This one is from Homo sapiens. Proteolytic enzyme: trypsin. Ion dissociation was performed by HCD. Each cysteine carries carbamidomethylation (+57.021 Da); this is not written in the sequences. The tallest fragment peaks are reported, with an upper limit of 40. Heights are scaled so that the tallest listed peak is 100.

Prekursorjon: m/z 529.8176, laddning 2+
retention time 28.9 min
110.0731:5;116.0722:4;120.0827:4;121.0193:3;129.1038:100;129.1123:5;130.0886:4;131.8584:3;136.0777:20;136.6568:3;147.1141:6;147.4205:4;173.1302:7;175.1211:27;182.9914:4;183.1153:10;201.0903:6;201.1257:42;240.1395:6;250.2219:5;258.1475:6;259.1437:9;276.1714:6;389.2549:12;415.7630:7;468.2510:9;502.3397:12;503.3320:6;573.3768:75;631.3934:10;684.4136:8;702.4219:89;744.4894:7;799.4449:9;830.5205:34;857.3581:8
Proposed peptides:
1. EVKEAIITR (prob. 0.99)
Modified residues: none; Chemical formula: C46H83N13O15; Calculated mass: 1057.6132 Da; Intensity explained: 60%; Bond coverage: 7 of 8; Protein match: Proto-oncogene c-Rel (REL, Q04864); Position in protein: 114-122; Species: Homo sapiens; Observed mass: 1057.621 Da; Residues the ladder does not order: E1-V2
Explained peaks: 175.12: y1, 276.17: y2, 389.25: y3, 502.34: y4, 573.38: y5, 702.42: y6, 830.52: y7, 415.76: y7^2, 259.14: y2-NH3, 684.41: y6-H2O, 468.25: b4-H2O, 201.13: a2, 201.09: EA internal, 258.15: KE internal